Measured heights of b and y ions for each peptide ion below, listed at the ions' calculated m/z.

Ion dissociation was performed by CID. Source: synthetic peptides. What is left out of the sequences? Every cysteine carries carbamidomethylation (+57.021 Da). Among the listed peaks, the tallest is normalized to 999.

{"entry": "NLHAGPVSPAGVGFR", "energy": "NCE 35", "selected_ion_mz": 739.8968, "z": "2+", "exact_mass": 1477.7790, "ms2": [[228.1343,4,"b2"],[322.1874,5,"y2"],[345.1901,4,"b7(2+)"],[352.1979,1,"y7(2+)"],[365.1932,139,"b3"],[379.2088,34,"y3"],[436.2303,145,"b4"],[437.2325,25,"b9(2+)"],[445.2481,4,"y9(2+)"],[478.2773,8,"y4"],[493.2518,122,"b5"],[501.2618,5,"b11(2+)"],[522.2853,12,"y11(2+)"],[535.2987,21,"y5"],[550.7960,11,"b12(2+)"],[557.8038,12,"y12(2+)"],[579.3067,4,"b13(2+)"],[590.3045,8,"b6"],[606.3358,18,"y6"],[626.3333,999,"y13(2+)"],[682.8753,64,"y14(2+)"],[689.3729,79,"b7"],[703.3886,140,"y7"],[776.4050,39,"b8"],[790.4206,105,"y8"],[873.4577,13,"b9"],[889.4890,18,"y9"],[944.4948,18,"b10"],[986.5418,317,"y10"],[1001.5163,10,"b11"],[1043.5632,634,"y11"],[1100.5847,42,"b12"],[1114.6003,379,"y12"],[1157.6062,5,"b13"],[1251.6593,24,"y13"],[1304.6746,19,"b14"]]}

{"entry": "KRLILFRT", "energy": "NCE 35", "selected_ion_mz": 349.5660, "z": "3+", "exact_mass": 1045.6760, "ms2": [[120.0655,1,"y1"],[138.5870,1,"y2(2+)"],[199.6473,48,"b3(2+)"],[212.1212,2,"y3(2+)"],[268.6632,92,"y4(2+)"],[276.1666,91,"y2"],[285.2033,5,"b2"],[312.7314,38,"b5(2+)"],[325.2052,6,"y5(2+)"],[381.7473,199,"y6(2+)"],[386.2656,3,"b6(2+)"],[398.2874,20,"b3"],[423.2350,999,"y3"],[511.3715,32,"b4"],[536.3191,603,"y4"],[624.4556,3,"b5"],[649.4032,9,"y5"],[762.4872,4,"y6"],[771.5240,1,"b6"]]}

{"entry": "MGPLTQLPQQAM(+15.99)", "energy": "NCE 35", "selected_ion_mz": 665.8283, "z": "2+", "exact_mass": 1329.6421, "ms2": [[189.0692,1,"b2"],[237.0903,22,"y2"],[286.1220,22,"b3"],[365.1489,20,"y3"],[399.2061,74,"b4"],[493.2075,20,"y4"],[500.2537,60,"b5"],[590.2603,999,"y5"],[628.3123,168,"b6"],[703.3444,213,"y6"],[741.3964,771,"b7"],[831.4029,62,"y7"],[838.4492,18,"b8"],[932.4506,208,"y8"],[966.5077,48,"b9"],[1045.5347,1,"y9"],[1094.5663,97,"b10"],[1165.6034,101,"b11"],[1199.6089,1,"y11"]]}

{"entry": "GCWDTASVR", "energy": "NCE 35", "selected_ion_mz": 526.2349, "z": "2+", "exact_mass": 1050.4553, "ms2": [[175.1190,44,"y1"],[218.0594,293,"b2"],[267.1557,5,"y5(2+)"],[274.1874,66,"y2"],[361.2194,215,"y3"],[404.1387,139,"b3"],[417.7089,67,"y7(2+)"],[432.2565,165,"y4"],[497.7242,93,"y8(2+)"],[519.1656,133,"b4"],[533.3042,175,"y5"],[620.2133,109,"b5"],[648.3311,423,"y6"],[691.2504,140,"b6"],[778.2825,36,"b7"],[834.4105,999,"y7"],[877.3509,51,"b8"],[994.4411,1,"y8"]]}

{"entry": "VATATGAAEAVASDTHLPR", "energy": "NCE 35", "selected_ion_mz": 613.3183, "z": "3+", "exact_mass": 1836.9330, "ms2": [[171.1128,1,"b2"],[175.1190,1,"y1"],[193.1315,1,"y3(2+)"],[261.6610,2,"y4(2+)"],[272.1605,36,"b3"],[272.1717,36,"y2"],[312.1848,21,"y5(2+)"],[343.1976,15,"b4"],[369.6983,4,"y6(2+)"],[385.2558,18,"y3"],[413.2143,19,"y7(2+)"],[444.2453,20,"b5"],[448.7329,16,"y8(2+)"],[498.2671,12,"y9(2+)"],[501.2667,5,"b6"],[522.3147,8,"y4"],[533.7856,14,"y10(2+)"],[572.3038,6,"b7"],[598.3069,6,"y11(2+)"],[623.3624,7,"y5"],[633.8255,56,"y12(2+)"],[643.3409,4,"b8"],[669.3441,31,"y13(2+)"],[697.8548,385,"y14(2+)"],[727.3495,3,"b16(2+)"],[738.3893,7,"y6"],[748.3786,487,"y15(2+)"],[772.3835,1,"b9"],[783.8915,198,"b17(2+)"],[783.8972,198,"y16(2+)"],[825.4213,123,"y7"],[834.4210,999,"y17(2+)"],[843.4207,2,"b10"],[869.9396,94,"y18(2+)"],[896.4584,13,"y8"],[942.4891,1,"b11"],[995.5269,4,"y9"],[1013.5262,2,"b12"],[1066.5640,1,"y10"],[1100.5582,1,"b13"],[1195.6066,1,"y11"],[1215.5852,1,"b14"],[1266.6437,1,"y12"]]}

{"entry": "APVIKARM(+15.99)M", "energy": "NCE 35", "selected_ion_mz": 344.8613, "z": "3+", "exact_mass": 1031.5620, "ms2": [[150.0583,116,"y1"],[169.0972,85,"b2"],[227.1011,2,"y3(2+)"],[255.1759,6,"b5(2+)"],[262.6196,18,"y4(2+)"],[268.1656,18,"b3"],[290.6945,1,"b6(2+)"],[297.0937,2,"y2"],[326.6671,71,"y5(2+)"],[368.7451,36,"b7(2+)"],[381.2496,11,"b4"],[383.2091,129,"y6(2+)"],[432.7433,807,"y7(2+)"],[442.2628,393,"b8(2+)"],[453.1948,7,"y3"],[481.2697,999,"y8(2+)"],[509.3446,6,"b5"],[524.2319,13,"y4"],[580.3817,1,"b6"],[652.3269,12,"y5"],[736.4828,1,"b7"],[765.4109,2,"y6"]]}

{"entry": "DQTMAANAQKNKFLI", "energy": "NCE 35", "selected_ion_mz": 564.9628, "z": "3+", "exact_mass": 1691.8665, "ms2": [[244.0928,193,"b2"],[245.1860,36,"y2"],[345.1405,53,"b3"],[381.7473,5,"y6(2+)"],[392.2544,9,"y3"],[445.7766,6,"y7(2+)"],[476.1810,30,"b4"],[481.2951,34,"y8(2+)"],[520.3494,112,"y4"],[530.2480,41,"b10(2+)"],[538.3166,81,"y9(2+)"],[573.8351,82,"y10(2+)"],[587.2695,9,"b11(2+)"],[609.3537,277,"y11(2+)"],[618.2552,12,"b6"],[634.3923,25,"y5"],[651.3170,32,"b12(2+)"],[674.8739,468,"y12(2+)"],[725.3978,999,"y13(2+)"],[732.2981,30,"b7"],[762.4872,13,"y6"],[781.3932,242,"b14(2+)"],[789.4271,8,"y14(2+)"],[803.3352,6,"b8"],[890.5458,2,"y7"],[931.3938,4,"b9"],[961.5829,3,"y8"],[1059.4888,1,"b10"],[1075.6259,1,"y9"],[1146.6630,1,"y10"],[1173.5317,1,"b11"],[1217.7001,1,"y11"]]}